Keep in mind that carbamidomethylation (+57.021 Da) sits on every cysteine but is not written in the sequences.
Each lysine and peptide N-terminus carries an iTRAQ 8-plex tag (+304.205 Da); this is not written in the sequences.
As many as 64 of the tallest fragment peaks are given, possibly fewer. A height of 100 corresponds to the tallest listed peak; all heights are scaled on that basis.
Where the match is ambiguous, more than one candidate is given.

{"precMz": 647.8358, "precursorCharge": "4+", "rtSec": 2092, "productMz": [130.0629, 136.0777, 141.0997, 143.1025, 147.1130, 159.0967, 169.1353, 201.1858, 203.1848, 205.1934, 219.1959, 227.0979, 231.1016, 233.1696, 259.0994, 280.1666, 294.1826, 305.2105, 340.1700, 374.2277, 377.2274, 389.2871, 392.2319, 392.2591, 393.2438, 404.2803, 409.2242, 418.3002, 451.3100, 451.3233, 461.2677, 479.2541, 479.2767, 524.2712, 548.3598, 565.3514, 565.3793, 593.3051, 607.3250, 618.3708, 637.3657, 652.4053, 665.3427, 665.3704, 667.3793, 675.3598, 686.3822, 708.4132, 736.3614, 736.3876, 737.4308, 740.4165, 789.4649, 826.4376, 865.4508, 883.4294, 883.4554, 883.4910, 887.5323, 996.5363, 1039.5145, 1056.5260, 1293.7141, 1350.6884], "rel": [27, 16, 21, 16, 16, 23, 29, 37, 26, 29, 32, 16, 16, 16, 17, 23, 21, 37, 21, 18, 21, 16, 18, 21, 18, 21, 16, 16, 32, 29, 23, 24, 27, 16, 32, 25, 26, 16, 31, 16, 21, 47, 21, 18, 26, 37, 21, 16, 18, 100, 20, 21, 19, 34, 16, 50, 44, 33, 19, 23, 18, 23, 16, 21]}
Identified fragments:
451.32: y1
565.35: y2
652.41: y3
826.44: y5
1056.53: y7
675.36: y10²⁺
479.28: b2
665.34: b3
736.39: b4
883.46: b5
996.54: b6
1039.51: y7-NH3
461.27: b2-H2O
865.45: b5-H2O
637.37: a3
524.27: int(PPVTE)
305.21: cleaved tag
Best hit: SSWAFLNEPPVTESSSNK
Est. probability: 99%
Precursor error: -9.2 ppm; Share of listed intensity explained: 34%; Bond coverage: 11 of 17; Taxon: Arachis hypogaea; Observed mass: 2587.314 Da

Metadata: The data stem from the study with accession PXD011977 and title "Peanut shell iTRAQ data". In terms of species, the sample is from Arachis hypogaea. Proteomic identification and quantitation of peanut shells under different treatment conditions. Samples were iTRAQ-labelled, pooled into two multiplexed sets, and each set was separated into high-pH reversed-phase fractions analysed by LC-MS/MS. The sample: run type: fraction series; material: shell; extract: high-pH reversed-phase peptide fraction; itraq channels: mixed treatment conditions. The sample was digested using trypsin. MS/MS acquired on TripleTOF 5600.